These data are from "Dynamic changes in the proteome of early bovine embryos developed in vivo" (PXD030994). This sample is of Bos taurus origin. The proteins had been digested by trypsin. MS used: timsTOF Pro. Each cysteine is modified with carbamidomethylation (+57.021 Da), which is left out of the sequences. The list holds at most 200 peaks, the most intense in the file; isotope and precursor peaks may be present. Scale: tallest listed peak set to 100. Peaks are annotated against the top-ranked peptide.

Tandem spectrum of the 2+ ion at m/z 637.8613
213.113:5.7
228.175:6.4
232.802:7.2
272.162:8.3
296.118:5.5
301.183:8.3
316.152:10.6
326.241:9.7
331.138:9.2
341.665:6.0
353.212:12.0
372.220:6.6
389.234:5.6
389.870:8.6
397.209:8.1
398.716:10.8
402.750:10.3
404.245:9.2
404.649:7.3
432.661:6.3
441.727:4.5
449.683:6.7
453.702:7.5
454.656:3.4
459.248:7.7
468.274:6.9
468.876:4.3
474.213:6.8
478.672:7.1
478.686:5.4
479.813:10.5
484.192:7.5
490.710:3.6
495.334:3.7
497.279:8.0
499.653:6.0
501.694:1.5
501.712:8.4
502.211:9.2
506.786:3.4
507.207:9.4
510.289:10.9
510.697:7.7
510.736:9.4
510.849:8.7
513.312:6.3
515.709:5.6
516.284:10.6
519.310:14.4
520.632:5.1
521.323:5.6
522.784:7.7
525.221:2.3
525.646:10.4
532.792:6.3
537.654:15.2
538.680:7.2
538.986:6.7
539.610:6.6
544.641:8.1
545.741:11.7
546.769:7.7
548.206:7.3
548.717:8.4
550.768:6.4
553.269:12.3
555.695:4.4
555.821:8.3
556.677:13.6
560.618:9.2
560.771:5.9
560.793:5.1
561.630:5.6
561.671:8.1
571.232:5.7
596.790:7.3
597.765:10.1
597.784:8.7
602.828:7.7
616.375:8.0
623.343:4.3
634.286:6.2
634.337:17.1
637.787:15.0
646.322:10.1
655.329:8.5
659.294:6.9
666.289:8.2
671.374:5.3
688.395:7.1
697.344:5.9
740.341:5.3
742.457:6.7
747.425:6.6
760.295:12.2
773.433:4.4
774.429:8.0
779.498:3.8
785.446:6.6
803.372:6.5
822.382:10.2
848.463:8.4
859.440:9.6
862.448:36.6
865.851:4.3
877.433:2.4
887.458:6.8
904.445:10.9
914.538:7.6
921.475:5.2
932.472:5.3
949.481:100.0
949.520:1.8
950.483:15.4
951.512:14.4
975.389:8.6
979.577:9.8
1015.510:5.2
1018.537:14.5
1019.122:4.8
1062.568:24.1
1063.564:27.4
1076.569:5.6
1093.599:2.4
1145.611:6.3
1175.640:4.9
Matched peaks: {"519.310": "y5", "634.337": "y6 +D", "747.425": "y7 +I", "862.448": "y8 +D", "949.481": "y9 +S", "1062.568": "y10 +I", "1175.640": "y11 +I", "326.241": "b3 +VII", "522.784": "y10-H2O++", "510.289": "b5-H2O", "316.152": "int(ISD)", "950.483": "y9 13C", "1063.564": "y10 13C"}
Best match: VIISDIDGTITK
Match probability: 99%
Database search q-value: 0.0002
From protein: phosphatidate phosphatase (LPIN2, A0A3Q1LV95)
Residues: 741-752
Organism: Bos taurus
Observed mass: 1273.708 Da